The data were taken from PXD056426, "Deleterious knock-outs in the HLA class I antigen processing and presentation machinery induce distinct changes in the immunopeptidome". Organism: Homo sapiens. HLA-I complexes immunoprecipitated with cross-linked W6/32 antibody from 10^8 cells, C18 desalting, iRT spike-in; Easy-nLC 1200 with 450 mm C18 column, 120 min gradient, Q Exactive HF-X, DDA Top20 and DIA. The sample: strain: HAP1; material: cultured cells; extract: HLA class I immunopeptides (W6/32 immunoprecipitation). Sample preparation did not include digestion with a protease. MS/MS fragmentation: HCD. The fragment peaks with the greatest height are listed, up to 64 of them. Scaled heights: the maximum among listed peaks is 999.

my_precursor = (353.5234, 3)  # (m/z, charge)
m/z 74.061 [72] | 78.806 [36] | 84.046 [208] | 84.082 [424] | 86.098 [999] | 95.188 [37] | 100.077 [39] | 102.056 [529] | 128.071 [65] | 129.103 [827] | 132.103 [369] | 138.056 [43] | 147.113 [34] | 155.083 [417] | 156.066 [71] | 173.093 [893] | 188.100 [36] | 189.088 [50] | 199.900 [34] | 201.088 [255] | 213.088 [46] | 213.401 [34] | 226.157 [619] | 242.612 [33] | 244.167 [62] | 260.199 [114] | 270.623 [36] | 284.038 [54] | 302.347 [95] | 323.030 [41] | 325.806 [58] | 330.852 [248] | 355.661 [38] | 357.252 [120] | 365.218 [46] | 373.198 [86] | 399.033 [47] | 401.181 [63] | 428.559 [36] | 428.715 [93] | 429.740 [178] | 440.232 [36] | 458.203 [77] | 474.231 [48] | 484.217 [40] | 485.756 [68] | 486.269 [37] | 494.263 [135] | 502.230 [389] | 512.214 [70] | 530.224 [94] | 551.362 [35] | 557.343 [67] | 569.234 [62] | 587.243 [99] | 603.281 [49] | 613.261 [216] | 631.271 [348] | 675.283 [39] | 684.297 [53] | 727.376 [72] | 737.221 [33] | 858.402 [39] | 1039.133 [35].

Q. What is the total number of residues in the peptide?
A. Residues: 9.

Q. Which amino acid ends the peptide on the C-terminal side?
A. That is leucine or isoleucine (L/I).

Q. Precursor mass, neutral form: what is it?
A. That works out to 1057.548 Da: (m/z − 1.00728) × 3.

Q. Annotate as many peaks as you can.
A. y1 +L 132.103, y2 +K 260.199, y3 +P 357.252, y6++ +RDT 365.218, y7++ +E 429.740, y8++ +E 494.263, b2 +AE 201.088, b6-H2O 684.297, a2 173.093, internal-ERD 401.181, internal-ERDT 502.230, internal-EERD 530.224, immonium T 74.061, immonium E-H2O 84.046, immonium K-NH3 84.082, immonium L/I 86.098, immonium E 102.056

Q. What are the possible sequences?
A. AEERDTPKL (secure)